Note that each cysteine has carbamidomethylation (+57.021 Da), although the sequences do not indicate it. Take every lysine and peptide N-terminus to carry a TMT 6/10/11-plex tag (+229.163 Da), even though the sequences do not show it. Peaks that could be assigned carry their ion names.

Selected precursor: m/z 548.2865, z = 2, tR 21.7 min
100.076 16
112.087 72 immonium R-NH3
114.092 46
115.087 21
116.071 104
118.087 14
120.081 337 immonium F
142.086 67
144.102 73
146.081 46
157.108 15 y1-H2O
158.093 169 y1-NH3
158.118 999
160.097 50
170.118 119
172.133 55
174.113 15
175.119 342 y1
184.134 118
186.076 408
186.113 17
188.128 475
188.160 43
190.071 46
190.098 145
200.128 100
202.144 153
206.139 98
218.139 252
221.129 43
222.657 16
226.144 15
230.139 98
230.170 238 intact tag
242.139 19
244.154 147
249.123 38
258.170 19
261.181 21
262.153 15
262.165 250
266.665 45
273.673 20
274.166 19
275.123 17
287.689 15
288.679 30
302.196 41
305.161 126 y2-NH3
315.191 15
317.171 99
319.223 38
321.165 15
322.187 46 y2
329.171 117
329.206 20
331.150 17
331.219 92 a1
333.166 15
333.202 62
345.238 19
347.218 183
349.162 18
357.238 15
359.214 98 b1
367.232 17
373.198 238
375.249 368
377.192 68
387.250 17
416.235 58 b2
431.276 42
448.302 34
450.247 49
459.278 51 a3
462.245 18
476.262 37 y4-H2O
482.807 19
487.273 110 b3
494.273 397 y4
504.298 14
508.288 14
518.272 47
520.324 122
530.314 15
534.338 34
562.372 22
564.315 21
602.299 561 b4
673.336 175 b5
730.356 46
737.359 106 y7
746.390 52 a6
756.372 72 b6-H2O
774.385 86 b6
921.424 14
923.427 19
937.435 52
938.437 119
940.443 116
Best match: EGADATFR - very strong
Elemental formula: C44[13C]4H75N12[15N]O16
Monoisotopic mass: 1094.5559 Da
Precursor error: +2.3 ppm
Intensity explained: 33%
Precursor neutral mass: 1094.558 Da
Order taken from the database: none

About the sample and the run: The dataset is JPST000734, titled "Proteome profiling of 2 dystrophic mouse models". This one is from Mus musculus. The peptides come from proteins digested with trypsin. Acquisition: HCD on Q Exactive.